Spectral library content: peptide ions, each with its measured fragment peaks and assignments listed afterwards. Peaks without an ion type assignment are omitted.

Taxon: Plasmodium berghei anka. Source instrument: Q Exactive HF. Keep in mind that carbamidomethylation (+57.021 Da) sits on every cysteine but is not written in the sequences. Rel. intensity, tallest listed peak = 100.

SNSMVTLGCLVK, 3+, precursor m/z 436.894
104.0528 6 imm M
129.1021 12 y1-H2O
130.0864 10 y1-NH3
133.0430 8 imm C(cam)
147.1126 24 y1
191.0849 11 int. SM-CO
201.1240 6 int. VT
202.0824 22 b2
218.0592 23 int. GC
219.0802 10 int. SM
228.1696 5 y2-H2O
246.1809 19 y2
271.1029 31 b3-H2O
274.1221 5 int. CL
289.1142 36 b3
331.1438 54 int. LGC
332.1534 6 int. LGC M+1
359.2651 12 y3
402.1437 17 b4-H2O
420.1548 11 b4
430.2130 7 int. GCLV
519.2955 10 y4
576.3173 100 y5
689.4009 37 y6
790.4507 16 y7
Confidence in the match: 99%